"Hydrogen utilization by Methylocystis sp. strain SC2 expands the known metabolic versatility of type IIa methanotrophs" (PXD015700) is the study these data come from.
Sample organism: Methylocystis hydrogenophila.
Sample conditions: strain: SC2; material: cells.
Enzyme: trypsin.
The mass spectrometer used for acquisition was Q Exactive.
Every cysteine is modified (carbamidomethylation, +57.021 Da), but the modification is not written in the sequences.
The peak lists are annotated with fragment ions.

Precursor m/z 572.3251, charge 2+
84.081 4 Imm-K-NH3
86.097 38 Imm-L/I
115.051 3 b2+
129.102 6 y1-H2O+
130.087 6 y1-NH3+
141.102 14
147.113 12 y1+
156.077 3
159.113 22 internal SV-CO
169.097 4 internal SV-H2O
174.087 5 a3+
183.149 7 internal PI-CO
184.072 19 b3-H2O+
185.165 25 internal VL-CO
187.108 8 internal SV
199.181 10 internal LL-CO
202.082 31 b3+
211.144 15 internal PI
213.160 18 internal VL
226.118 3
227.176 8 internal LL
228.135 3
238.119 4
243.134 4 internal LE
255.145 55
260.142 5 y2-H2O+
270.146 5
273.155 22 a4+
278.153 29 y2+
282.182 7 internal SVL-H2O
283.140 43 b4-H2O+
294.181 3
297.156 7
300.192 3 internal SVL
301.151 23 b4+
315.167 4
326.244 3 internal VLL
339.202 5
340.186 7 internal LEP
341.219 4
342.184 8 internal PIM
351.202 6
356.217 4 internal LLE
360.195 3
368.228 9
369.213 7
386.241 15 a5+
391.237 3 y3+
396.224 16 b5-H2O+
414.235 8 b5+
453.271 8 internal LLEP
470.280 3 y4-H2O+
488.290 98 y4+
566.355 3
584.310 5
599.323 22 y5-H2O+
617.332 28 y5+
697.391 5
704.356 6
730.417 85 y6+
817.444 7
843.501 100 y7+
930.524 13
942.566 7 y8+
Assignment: GGSVLLEPIMK
Chance of being right: 99%
Other candidates: none found
PTMs: none | Precursor mass error: -1.1 ppm | Intensity explained: 82% | Bonds covered: 9 of 10